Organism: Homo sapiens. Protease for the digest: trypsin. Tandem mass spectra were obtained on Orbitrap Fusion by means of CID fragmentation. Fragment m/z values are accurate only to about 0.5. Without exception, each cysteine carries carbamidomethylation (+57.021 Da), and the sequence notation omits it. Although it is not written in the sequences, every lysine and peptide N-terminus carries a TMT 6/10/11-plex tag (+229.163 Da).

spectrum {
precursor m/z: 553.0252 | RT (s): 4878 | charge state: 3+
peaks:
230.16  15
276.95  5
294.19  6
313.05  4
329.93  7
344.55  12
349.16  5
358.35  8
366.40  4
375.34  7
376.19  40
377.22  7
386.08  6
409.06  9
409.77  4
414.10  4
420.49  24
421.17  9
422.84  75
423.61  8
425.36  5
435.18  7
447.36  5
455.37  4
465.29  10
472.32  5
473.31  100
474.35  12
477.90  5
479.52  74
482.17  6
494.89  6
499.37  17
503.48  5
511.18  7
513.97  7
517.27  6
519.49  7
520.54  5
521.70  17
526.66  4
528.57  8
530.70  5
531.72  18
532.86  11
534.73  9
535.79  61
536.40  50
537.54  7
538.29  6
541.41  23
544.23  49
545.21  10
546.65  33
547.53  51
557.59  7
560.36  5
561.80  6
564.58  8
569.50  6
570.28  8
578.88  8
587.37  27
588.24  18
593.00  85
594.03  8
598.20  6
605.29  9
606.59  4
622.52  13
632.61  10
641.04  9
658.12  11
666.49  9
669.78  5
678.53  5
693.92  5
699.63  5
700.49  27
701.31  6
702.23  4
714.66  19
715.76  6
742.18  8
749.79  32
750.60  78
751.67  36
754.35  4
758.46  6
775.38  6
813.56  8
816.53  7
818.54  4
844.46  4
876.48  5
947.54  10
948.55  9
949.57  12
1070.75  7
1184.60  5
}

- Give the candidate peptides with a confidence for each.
  KGAEIINPK, 99%

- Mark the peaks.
  358.35  b3++
376.19  y1
377.22  y1 iso1
422.84  b4++
473.31  y2
474.35  y2 iso1
479.52  b5++
535.79  y8++ or b6++
570.28  y3-NH3
587.37  y3 or b1
593.00  b7++
632.61  b8-H2O++
700.49  y4
701.31  y4 iso1
813.56  y5
844.46  b4

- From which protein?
  Zinc finger protein 638 (ZNF638, Q14966), residues 1212 to 1220.

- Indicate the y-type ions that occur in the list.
  y1, y2, y4 and y5.

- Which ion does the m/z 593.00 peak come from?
  At m/z 593.00: b7++, corresponding to the first 7 residues (KGAEIIN), charge 2+.

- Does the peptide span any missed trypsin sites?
  The peptide has 1, after K1.